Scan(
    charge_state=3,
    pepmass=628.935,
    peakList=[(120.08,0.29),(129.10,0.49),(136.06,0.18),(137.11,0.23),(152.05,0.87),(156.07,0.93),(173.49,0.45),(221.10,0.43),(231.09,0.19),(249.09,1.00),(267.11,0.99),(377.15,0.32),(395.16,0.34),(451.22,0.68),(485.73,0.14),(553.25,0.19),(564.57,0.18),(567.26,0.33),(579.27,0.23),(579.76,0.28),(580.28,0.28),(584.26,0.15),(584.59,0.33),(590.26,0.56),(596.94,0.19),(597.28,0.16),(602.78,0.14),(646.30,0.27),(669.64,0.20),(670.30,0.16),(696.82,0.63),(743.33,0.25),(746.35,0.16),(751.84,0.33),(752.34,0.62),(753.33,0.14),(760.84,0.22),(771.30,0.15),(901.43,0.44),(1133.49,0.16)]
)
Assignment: EHQTSAYS(+79.97)PPR(+10.01)AGQEH (99%)
Modifications: phosphorylation on S8 and a heavy SILAC label on R11 | Intensity explained: 47% | Cleavages seen: 4 of 15 | Protein: Abscission/NoCut checkpoint regulator (ZFYVE19, Q96K21) | Organism: Homo sapiens | Observed mass: 1883.783 Da | Residues the ladder does not order: E1-H2, T4-S8, P9-E15
Interpreted peaks: y1 = 156.07; b2-H2O = 249.09; b2 = 267.11; b3-H2O = 377.15; b3 = 395.16; y8^2+ = 451.22; y9-H3PO4^2+ = 485.73; y10-H3PO4^2+ = 567.26; y11-H3PO4^2+ = 602.78; y12-H3PO4^2+ = 646.30; y13-H3PO4^2+ = 696.82; b14-H3PO4^2+ = 751.84; y14-H3PO4^2+ = 760.84; y8 = 901.43

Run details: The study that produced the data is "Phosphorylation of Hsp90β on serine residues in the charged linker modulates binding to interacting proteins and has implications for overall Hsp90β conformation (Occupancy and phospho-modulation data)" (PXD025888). Derived from Homo sapiens. Mass spectrometer used: Orbitrap Fusion.